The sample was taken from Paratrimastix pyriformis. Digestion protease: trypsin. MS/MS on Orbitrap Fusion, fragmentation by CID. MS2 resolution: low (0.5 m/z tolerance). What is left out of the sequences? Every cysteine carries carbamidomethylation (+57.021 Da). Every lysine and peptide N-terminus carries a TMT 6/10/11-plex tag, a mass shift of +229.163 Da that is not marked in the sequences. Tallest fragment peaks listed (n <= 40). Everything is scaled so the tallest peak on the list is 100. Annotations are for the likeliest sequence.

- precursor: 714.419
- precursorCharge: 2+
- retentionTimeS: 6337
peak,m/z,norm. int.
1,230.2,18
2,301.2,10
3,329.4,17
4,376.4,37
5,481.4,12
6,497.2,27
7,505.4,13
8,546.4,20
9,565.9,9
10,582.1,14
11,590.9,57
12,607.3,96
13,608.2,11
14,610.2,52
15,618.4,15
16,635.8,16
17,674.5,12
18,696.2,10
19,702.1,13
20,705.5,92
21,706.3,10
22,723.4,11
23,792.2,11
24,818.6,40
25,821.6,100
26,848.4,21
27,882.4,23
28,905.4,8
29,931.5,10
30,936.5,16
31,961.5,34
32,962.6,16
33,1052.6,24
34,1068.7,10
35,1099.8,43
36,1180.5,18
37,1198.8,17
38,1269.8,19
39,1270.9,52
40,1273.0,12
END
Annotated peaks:
mz,ion
376.4,y1+ +K
546.4,y3+ +GL
674.5,y4+ +Q
821.6,y5+ +F
936.5,y6+ +D
1099.8,y7+ +Y
329.4,b1+ +V
607.3,b3+ +YD
882.4,b5+ +FQ
1052.6,b7+ +GL
301.2,a1+
705.5,precursor-H2O++
608.2,b3+ isotope
Suggested sequence: VYDFQGLK - confident
Modified residues: only the fixed ones
Molecular formula: C62[13C]8H108N12[15N]2O17
Calculated mass: 1426.8226 Da
Explained intensity: 48%
Bonds covered: 6 of 7
Precursor neutral mass: 1426.823 Da
Order not fixed by the main ion series: G6-L7